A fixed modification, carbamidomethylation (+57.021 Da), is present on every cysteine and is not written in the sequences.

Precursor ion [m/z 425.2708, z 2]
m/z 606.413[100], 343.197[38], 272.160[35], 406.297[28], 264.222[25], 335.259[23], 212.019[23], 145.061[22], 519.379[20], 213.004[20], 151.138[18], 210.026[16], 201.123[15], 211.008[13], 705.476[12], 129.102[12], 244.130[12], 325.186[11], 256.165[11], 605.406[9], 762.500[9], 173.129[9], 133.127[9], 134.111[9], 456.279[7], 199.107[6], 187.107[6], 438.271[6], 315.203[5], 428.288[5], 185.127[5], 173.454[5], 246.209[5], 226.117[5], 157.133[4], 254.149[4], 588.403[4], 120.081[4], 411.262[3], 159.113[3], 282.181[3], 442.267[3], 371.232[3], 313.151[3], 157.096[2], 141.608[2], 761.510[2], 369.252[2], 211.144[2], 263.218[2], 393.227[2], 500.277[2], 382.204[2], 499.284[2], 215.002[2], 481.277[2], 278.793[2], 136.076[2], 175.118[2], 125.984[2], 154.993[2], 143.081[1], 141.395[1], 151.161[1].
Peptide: SGVSLAALK[+4.0251]
Confidence in the match: very high
Chemical formula: C37H64[2H]4N10O12
Precursor mass error: +0.1 ppm
Share of listed intensity explained: 73%
Cleavages seen: 8 of 8
Identified fragments: 129.102 -> internal GV-28 | 133.127 -> y1-18 | 134.111 -> y1-17 | 143.081 -> internal AA | 145.061 -> b2 | 151.138 -> y1 | 157.096 -> internal GV | 157.133 -> internal LA-28 | 159.113 -> internal VS-28 | 173.129 -> internal SL-28 | 185.127 -> internal LA | 187.107 -> internal VS | 201.123 -> internal SL | 226.117 -> b3-18 | 244.130 -> b3 | 246.209 -> y2-18 | 254.149 -> internal SLA-18 | 256.165 -> internal LAA | 264.222 -> y2 | 272.160 -> internal SLA | 313.151 -> b4-18 | 335.259 -> y3 | 343.197 -> internal SLAA | 369.252 -> internal LAAL | 371.232 -> internal VSLA | 406.297 -> y4 | 519.379 -> y5 | 588.403 -> y6-18 | 606.413 -> y6 | 705.476 -> y7 | 762.500 -> y8

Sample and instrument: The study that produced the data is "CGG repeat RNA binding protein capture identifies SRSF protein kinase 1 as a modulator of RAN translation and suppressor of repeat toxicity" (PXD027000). The specimen is from Homo sapiens. Triplex SILAC HEK293T, PP7-tagged RNA baits captured with PCP-3xFLAG on M2 FLAG beads; on-bead DTT reduction and trypsin digestion; 50 cm PepMap C18 nano-LC, 180 min gradient; Orbitrap Fusion. Sample details: strain: HEK293T; material: cells; extract: FLAG pull-down of PP7-tagged RNA. The peptides result from digestion with trypsin. Fragmentation: HCD; instrument: Orbitrap Fusion.